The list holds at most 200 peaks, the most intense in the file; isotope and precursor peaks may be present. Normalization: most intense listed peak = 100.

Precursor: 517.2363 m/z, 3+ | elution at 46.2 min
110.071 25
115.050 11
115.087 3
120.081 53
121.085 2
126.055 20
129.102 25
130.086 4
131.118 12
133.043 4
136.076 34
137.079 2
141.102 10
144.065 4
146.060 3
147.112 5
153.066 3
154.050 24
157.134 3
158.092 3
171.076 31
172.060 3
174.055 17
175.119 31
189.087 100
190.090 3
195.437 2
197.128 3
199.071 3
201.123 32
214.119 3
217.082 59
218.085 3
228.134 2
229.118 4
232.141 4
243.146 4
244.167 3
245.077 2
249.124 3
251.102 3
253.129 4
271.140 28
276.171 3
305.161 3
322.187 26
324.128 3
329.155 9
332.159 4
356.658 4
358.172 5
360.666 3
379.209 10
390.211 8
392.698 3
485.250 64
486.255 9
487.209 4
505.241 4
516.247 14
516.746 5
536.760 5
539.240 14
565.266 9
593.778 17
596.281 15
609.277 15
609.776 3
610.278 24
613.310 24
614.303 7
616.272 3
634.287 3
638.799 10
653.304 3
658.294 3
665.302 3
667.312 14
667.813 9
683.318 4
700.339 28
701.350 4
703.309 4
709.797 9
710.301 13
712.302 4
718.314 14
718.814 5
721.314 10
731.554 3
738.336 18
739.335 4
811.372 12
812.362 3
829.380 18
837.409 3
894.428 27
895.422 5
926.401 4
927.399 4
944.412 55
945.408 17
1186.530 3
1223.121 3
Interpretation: SEFK[+114.0429]DESQYFR [high, 99%]
Modifications: a diglycine remnant of ubiquitin on K4
Error: +1.7 ppm
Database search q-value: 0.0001
Protein match: Phosphatidylinositol 3,4,5-trisphosphate-dependent Rac exchanger 1 protein (Prex1, Q69ZK0)
Precursor neutral mass: 1548.687 Da
Annotation: 175.12 y1 | 322.19 y2 | 485.25 y3 | 613.31 y4 | 700.34 y5 | 829.38 y6 | 944.41 y7 | 593.78 y8^2 | 667.31 y9^2 | 217.08 b2 | 721.31 b5 | 158.09 y1-17 | 305.16 y2-17 | 596.28 y4-17 | 683.32 y5-17 | 811.37 y6-18 | 812.36 y6-17 | 926.40 y7-18 | 199.07 b2-18 | 703.31 b5-18 | 189.09 a2 | 245.08 internal DE | 358.17 internal K[+114.0429]D | 390.21 internal FK[+114.0429] | 505.24 internal FK[+114.0429]D | 634.29 internal EFK[+114.0429]D | 120.08 F immonium | 136.08 Y immonium | 121.09 F immonium 13C | 137.08 Y immonium 13C | 190.09 a2 13C | 218.09 b2 13C | 486.26 y3 13C | 667.81 y9^2 13C | 927.40 y7-18 13C | 945.41 y7 13C

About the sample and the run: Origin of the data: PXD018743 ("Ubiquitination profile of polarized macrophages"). This one is from Mus musculus. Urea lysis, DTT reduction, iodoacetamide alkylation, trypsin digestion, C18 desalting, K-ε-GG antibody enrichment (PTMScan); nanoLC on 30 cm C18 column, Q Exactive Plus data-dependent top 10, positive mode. Sample conditions: material: macrophages; treatment: vehicle (PBS); extract: K-ε-GG ubiquitin remnant peptide enrichment. Digestion was done with trypsin. Fragmentation by HCD.